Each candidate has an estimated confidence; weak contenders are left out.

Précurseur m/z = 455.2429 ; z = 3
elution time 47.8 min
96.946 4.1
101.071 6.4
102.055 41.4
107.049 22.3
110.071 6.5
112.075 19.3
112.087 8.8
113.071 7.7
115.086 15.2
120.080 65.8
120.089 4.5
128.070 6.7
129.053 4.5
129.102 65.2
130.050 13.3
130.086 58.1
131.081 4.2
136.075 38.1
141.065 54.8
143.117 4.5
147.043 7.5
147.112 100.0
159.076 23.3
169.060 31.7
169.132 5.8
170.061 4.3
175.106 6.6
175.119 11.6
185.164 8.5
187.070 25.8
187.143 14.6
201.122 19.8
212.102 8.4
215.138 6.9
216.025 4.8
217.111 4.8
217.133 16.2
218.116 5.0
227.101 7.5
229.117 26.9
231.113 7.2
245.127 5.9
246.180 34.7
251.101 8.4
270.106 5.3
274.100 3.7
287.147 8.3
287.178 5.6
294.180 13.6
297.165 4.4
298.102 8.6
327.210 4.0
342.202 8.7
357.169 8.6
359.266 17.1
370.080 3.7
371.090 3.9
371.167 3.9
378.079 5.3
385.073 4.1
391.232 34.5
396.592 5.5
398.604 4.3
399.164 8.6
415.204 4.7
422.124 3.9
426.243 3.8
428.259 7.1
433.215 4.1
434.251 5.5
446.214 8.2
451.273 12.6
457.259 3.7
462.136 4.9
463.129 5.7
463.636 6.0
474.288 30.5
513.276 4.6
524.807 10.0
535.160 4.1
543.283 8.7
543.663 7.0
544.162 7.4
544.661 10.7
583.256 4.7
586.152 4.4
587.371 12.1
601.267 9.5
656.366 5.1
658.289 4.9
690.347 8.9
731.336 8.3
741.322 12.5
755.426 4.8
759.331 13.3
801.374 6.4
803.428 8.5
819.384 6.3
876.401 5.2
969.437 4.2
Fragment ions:
147.112 y1
246.180 y2
359.266 y3
474.288 y4
587.371 y5
451.273 y8++
524.807 y9++
187.070 b2
129.102 y1-H2O
130.086 y1-NH3
457.259 y4-NH3
169.060 b2-H2O
298.102 b3-H2O
601.267 b5-H2O
658.289 b6-H2O
759.331 b7-H2O
102.055 a1
159.076 a2
342.202 internal-IDL
415.204 internal-EFR-H2O
428.259 internal-RGTI
433.215 internal-EFR
112.087 Imm-R-NH3
120.080 Imm-F
ID: EGEFRGTIDLVK (near certain)
Theoretical neutral mass: 1362.7143 Da | Precursor mass error: -5.5 ppm | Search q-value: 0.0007 | Residues whose order the peaks leave open: E1-G2, R5-T7

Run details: Organism: Nitrospira moscoviensis. Protease used: trypsin. Mass spectrometer used: Q Exactive.